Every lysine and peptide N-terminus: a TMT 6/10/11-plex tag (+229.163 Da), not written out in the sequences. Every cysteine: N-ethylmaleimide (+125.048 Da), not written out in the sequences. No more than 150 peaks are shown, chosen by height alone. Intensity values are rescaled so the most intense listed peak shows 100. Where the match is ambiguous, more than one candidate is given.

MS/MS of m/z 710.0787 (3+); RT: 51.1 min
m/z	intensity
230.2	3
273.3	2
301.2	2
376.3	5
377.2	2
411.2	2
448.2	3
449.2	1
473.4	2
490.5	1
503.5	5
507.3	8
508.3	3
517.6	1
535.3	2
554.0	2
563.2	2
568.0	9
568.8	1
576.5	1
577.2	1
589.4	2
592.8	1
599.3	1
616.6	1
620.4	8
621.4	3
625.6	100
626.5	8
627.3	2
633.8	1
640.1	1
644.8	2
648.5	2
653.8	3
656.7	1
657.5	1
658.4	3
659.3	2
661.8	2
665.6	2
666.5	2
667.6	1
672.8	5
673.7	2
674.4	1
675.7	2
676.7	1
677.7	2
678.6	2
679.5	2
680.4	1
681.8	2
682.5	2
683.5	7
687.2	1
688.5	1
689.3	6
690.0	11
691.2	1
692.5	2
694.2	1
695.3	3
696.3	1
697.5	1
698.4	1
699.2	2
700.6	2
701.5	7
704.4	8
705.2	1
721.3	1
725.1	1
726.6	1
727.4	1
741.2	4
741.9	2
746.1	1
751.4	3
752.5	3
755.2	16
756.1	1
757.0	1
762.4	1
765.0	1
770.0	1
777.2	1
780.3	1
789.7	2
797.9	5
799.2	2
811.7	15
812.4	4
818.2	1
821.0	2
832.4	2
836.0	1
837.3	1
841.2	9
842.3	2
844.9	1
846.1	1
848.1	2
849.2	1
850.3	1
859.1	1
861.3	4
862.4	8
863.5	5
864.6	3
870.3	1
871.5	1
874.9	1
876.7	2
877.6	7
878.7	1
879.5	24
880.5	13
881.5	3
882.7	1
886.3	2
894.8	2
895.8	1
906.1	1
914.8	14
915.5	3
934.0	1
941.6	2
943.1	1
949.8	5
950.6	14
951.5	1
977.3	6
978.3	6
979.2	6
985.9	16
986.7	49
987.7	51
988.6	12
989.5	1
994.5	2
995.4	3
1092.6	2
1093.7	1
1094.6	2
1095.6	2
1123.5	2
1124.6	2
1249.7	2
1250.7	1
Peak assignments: b2 at 448.2, b2 iso1 at 449.2, b3 at 535.3, b6++ at 568.0, y3 at 620.4, y3 iso1 at 621.4, b7++ at 625.6, precursor-H2O+++ at 704.4, y8++ at 741.2, y4 at 751.4, b9++ at 755.2, b10++ at 811.7, y10++ at 841.2, y5-NH3 at 862.4, y5-NH3 iso1 at 863.5, y5 at 879.5, y5 iso1 at 880.5, y11++ at 914.8, b5-H2O at 987.7, b5-H2O iso1 at 988.6, y6 at 994.5
Peptide matches:
* AFSLKEDQMLMK, very high
Modifications: only the fixed ones
Molecular formula: C87[13C]12H165N18[15N]3O25S2
Precursor error: +4.8 ppm
Explained intensity: 46%
Protein's organism: Mus musculus
Observed mass: 2127.214 Da
Order not fixed by the main ion series: K5-E6, M11-K12

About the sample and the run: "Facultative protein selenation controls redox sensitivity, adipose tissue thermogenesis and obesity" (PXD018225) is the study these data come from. Source organism: Mus musculus. The digestion used trypsin. The fragmentation method was CID, and the measurements were made on LTQ Orbitrap Velos. Fragments were measured at unit resolution, so match them within 0.5 m/z.